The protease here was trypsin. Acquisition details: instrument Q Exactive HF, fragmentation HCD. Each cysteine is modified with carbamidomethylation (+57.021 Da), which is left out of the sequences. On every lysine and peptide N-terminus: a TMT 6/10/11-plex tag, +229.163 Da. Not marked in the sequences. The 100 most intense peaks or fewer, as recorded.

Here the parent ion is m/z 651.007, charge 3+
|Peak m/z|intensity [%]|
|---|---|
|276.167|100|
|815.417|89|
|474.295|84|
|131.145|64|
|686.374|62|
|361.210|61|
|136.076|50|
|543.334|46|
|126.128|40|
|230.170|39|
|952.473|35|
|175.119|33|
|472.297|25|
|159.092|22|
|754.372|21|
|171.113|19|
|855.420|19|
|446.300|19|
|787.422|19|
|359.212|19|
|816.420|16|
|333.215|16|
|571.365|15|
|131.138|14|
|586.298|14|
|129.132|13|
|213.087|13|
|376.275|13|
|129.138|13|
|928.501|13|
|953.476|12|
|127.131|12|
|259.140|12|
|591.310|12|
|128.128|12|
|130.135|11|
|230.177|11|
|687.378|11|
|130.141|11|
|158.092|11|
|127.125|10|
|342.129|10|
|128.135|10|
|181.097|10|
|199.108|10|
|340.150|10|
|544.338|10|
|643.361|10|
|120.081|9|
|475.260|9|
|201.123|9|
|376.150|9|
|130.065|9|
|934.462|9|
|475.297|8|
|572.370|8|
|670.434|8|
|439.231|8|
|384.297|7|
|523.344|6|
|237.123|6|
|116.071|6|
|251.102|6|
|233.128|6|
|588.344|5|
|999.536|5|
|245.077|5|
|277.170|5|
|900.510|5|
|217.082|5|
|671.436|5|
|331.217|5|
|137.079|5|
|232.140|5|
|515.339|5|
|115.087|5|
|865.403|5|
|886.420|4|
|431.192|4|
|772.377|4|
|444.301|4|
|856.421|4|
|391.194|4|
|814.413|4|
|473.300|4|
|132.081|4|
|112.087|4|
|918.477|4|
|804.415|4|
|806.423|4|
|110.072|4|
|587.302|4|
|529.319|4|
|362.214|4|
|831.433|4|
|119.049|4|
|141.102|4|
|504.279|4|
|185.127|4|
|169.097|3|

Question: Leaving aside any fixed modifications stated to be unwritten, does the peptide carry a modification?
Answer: Nope.

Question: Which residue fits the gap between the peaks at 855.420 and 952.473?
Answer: The separation is 97.053, consistent with proline (P) at residue mass 97.053.

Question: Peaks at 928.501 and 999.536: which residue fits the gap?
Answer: gap=71.035; residue=alanine (A); residue mass=71.037

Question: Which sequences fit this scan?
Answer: {"MIPDELAPTYSLDTR": "secure"}

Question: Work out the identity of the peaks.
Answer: 112.087 (imm R-NH3), 126.128 (tag reporter), 127.125 (tag reporter), 127.131 (tag reporter), 128.128 (tag reporter), 128.135 (tag reporter), 129.132 (tag reporter), 129.138 (tag reporter), 130.135 (tag reporter), 130.141 (tag reporter), 131.138 (tag reporter), 131.145 (tag reporter), 136.076 (imm Y), 137.079 (imm Y iso1), 141.102 (int. AP-CO), 158.092 (y1-NH3), 169.097 (int. AP), 171.113 (int. PT-CO), 175.119 (y1), 181.097 (int. PT-H2O), 185.127 (int. LA), 199.108 (int. PT), 201.123 (int. SL), 213.087 (int. PD), 217.082 (int. DT), 230.170 (tag ion), 245.077 (int. DE), 251.102 (int. YS), 259.140 (y2-NH3), 276.167 (y2), 277.170 (y2 iso1), 333.215 (a1), 342.129 (int. PDE), 361.210 (b1), 362.214 (b1 iso1), 391.194 (y3), 446.300 (a2), 474.295 (b2), 475.297 (b2 iso1), 504.279 (y4), 591.310 (y5), 686.374 (b4), 687.378 (b4 iso1), 754.372 (y6), 787.422 (a5), 815.417 (b5), 816.420 (b5 iso1), 855.420 (y7), 856.421 (y7 iso1), 900.510 (a6), 928.501 (b6), 934.462 (y8-H2O), 952.473 (y8), 953.476 (y8 iso1), 999.536 (b7)

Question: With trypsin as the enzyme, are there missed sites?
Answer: There are none.

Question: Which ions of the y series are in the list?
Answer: y1, y2, y3, y4, y5, y6, y7 and y8.

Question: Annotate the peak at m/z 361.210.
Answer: m/z 361.210 is due to b1, that is, the first residue (M), charge 1+.